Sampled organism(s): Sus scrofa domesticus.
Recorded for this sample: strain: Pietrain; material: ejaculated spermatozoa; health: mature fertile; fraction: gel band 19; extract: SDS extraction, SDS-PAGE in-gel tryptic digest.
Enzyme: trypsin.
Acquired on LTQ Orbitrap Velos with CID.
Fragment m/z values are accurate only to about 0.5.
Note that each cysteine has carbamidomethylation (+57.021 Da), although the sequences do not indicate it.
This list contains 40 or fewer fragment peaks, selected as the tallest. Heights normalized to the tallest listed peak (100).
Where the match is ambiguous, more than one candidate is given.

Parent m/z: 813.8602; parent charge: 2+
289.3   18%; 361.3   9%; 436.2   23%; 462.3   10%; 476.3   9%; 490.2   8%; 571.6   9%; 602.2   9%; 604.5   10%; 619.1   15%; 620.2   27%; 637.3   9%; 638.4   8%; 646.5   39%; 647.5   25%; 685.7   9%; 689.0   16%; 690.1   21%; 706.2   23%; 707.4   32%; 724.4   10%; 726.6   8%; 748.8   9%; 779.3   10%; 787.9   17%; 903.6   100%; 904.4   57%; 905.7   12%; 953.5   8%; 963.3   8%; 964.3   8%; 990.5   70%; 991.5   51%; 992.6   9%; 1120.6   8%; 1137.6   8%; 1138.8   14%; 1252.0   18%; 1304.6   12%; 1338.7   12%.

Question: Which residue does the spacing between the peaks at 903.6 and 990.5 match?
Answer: Gap: 86.9 | Match: serine (S) | Residue mass: 87.0

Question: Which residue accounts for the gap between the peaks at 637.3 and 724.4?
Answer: For a gap of 87.1, the match is serine (S), with residue mass 87.0.

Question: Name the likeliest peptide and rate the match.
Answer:
1. GGTCNFSPCPLFNR, 99%

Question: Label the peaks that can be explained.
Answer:
y2 289.3
y3 436.2
y5 646.5
y7 903.6
y8 990.5
y9 1137.6
b5 490.2
b6 637.3
b7 724.4
b12 1338.7
y9-NH3 1120.6
b6-NH3 620.2
b7-NH3 707.4
a5 462.3
a9 953.5
y7 isotope 904.4
y8 isotope 991.5

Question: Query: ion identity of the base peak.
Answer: Peak m/z 903.6 -> y7: the last 7 residues (PCPLFNR), charge 1+.

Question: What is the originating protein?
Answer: Beta-defensin 1 (DEFB1, Q6R953), residues 41 to 54.

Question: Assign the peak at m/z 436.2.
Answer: The signal at m/z 436.2 is annotated y3: the last 3 residues (FNR), charge 1+.

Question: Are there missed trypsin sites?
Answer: Missed cleavages: none.